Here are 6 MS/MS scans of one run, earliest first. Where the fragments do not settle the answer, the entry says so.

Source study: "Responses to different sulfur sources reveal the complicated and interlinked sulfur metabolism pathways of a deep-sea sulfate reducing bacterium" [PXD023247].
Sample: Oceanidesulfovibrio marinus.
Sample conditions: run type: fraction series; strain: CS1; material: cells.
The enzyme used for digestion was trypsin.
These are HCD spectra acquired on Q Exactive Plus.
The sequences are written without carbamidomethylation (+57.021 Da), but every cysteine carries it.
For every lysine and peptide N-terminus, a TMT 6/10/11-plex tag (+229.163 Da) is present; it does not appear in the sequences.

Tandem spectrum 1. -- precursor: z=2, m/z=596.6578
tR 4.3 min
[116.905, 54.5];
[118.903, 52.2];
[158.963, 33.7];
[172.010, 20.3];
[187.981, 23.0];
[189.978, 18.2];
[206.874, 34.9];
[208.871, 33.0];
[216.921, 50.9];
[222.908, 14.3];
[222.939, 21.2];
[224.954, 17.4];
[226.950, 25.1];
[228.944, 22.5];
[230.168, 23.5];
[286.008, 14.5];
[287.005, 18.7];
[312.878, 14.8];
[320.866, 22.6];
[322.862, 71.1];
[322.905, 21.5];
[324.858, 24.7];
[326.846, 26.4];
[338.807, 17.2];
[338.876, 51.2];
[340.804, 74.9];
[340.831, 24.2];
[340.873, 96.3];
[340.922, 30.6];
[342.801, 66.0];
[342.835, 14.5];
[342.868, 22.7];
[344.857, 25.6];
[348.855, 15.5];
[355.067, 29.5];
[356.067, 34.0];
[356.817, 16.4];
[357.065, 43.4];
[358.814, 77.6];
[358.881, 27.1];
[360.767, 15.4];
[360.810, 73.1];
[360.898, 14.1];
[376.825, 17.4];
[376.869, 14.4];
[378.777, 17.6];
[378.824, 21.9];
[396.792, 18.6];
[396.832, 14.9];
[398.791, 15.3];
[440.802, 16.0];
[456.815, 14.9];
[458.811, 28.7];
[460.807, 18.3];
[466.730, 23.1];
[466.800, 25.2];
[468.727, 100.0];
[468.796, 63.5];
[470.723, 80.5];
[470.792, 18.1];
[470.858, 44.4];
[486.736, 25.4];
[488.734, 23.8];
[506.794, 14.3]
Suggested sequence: none found

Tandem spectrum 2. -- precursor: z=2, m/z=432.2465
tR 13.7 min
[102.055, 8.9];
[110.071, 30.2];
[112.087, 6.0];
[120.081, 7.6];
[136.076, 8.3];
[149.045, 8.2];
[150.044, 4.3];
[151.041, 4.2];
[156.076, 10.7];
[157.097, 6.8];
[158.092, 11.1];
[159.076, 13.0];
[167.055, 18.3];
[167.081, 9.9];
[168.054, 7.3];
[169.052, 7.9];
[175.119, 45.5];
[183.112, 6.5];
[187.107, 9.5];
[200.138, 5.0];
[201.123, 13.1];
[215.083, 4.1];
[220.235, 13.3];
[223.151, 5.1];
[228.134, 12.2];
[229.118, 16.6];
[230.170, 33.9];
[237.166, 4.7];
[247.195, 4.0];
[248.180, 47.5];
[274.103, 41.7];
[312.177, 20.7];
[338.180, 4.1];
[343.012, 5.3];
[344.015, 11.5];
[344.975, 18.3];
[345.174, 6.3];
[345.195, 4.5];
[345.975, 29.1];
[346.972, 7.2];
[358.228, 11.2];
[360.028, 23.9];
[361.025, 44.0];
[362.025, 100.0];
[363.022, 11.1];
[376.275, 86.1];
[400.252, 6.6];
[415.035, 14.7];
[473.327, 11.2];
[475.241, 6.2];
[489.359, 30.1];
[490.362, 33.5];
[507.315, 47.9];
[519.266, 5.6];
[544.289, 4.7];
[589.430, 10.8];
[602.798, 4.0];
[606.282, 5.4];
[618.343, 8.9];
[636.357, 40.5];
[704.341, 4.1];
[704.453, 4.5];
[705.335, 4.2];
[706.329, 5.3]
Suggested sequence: unidentified

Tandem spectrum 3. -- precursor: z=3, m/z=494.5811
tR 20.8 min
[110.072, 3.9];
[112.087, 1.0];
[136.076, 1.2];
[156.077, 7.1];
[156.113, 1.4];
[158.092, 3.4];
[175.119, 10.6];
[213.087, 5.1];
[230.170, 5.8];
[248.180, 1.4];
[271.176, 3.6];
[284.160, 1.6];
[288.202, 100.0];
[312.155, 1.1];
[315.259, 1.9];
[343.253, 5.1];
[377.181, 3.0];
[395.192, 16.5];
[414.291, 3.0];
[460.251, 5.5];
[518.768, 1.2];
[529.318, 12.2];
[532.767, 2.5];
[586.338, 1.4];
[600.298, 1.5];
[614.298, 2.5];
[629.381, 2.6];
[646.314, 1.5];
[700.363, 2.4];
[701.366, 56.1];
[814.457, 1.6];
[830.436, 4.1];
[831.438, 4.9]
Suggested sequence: not identified

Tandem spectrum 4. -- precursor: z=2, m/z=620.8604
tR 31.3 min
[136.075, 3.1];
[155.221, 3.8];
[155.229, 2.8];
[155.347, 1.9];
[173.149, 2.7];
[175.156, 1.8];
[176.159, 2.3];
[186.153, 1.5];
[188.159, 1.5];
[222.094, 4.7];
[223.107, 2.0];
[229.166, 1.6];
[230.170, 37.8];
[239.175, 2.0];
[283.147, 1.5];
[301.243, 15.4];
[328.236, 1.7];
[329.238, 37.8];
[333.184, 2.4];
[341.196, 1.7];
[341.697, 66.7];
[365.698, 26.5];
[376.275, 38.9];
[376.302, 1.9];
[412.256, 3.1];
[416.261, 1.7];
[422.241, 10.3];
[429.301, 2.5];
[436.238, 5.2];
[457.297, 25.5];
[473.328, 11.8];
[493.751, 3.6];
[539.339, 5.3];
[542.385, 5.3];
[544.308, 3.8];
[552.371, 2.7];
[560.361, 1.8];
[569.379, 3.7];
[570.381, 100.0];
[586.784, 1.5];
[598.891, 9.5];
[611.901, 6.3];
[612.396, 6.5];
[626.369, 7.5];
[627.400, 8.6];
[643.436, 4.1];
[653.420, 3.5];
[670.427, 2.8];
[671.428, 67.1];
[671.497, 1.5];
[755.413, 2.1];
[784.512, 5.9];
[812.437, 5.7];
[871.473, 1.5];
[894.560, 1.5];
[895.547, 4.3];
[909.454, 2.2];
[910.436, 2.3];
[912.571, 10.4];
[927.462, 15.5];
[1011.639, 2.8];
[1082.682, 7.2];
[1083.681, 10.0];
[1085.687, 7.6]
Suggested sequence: unknown

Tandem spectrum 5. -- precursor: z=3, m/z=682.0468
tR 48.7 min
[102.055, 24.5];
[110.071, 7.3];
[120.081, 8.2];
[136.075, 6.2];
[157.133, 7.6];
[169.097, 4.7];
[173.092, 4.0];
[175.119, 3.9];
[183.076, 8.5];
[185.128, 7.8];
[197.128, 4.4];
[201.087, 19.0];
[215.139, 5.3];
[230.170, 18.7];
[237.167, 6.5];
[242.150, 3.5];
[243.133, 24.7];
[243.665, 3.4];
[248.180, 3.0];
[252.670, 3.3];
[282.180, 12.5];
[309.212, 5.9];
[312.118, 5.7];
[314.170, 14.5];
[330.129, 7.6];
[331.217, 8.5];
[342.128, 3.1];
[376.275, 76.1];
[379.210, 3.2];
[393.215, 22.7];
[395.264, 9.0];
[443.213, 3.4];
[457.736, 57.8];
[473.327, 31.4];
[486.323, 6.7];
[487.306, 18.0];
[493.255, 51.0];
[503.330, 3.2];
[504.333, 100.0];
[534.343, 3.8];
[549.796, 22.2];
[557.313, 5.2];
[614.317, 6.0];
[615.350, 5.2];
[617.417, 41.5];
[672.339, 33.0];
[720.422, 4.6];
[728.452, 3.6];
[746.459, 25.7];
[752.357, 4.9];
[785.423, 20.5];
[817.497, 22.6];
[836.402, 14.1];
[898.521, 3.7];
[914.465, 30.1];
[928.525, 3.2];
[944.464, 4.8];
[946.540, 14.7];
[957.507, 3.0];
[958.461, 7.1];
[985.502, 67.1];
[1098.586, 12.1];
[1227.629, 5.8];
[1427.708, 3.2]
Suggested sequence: unknown

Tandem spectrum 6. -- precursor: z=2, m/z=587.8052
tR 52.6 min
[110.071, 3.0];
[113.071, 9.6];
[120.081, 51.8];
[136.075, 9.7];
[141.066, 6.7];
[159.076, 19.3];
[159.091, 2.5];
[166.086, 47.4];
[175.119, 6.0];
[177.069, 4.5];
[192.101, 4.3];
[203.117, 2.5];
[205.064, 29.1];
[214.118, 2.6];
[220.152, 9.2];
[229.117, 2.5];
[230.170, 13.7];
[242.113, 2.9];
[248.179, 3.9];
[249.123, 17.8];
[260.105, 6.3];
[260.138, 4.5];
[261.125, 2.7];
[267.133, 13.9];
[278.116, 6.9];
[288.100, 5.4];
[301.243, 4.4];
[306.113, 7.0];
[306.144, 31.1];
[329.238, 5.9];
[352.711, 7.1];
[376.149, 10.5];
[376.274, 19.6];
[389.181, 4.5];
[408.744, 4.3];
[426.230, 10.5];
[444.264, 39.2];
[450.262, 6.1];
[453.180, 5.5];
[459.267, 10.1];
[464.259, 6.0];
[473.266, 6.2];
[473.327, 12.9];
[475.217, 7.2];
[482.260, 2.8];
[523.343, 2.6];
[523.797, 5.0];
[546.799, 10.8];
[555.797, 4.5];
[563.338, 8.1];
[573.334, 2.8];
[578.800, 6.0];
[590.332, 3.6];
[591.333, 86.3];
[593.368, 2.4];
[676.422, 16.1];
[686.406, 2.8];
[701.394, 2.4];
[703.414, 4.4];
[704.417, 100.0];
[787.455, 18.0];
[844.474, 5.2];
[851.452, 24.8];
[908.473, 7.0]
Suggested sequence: none found